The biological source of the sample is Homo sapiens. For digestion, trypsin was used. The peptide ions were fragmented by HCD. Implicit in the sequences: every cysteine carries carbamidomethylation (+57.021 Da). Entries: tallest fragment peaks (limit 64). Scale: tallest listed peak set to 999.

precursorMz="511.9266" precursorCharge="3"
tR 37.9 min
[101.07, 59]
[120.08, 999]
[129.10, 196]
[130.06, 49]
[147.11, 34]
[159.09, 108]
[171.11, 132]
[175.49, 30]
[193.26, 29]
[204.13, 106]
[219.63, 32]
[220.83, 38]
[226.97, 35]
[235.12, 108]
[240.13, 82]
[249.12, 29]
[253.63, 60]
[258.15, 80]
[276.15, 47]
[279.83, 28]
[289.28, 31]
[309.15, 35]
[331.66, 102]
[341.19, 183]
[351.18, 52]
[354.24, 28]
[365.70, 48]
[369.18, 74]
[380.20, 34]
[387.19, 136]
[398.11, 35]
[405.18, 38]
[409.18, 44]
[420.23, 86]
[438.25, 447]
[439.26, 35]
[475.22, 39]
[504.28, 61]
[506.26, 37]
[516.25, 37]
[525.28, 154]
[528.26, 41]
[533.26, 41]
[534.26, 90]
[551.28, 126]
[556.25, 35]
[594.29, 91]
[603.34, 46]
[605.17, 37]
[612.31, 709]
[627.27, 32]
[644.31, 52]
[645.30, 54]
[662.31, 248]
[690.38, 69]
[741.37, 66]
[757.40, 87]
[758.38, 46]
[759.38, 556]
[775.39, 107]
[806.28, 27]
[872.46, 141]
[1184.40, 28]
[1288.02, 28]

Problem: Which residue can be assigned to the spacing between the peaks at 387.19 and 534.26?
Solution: The match is phenylalanine (F): gap 147.07, residue mass 147.07.

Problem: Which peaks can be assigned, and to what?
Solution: y1 (147.11); y2 (204.13); y3 (341.19); y4 (438.25); y4²⁺ (219.63); y5 (525.28); y6 (612.31); y7 (759.38); y7²⁺ (380.20); y8 (872.46); b2 (258.15); b3 (387.19); b4 (534.26); b5 (662.31); b5²⁺ (331.66); b6 (775.39); y1-H2O (129.10); y4-H2O (420.23); y7-H2O (741.37); b2-H2O (240.13); b3-H2O (369.18); b4-H2O (516.25); b5-H2O (644.31); b6-NH3 (758.38); a4 (506.26); int(PH) (235.12); int(EFQ) (405.18); int(SSPH) (409.18); Q immonium (101.07); F immonium (120.08)

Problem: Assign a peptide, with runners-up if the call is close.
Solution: [Acetyl]-SKEFQLFSSPHGK
Reliability: 0.99
Also possible: nothing close

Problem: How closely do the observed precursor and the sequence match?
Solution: Compared with the calculated m/z (511.9281), the error amounts to -2.8 ppm.

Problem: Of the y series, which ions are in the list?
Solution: y1, y2, y3, y4, y5, y6, y7 and y8.

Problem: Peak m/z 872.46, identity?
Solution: The peak at m/z 872.46 is the ion y8, which here means the last 8 residues (LFSSPHGK), charge 1+.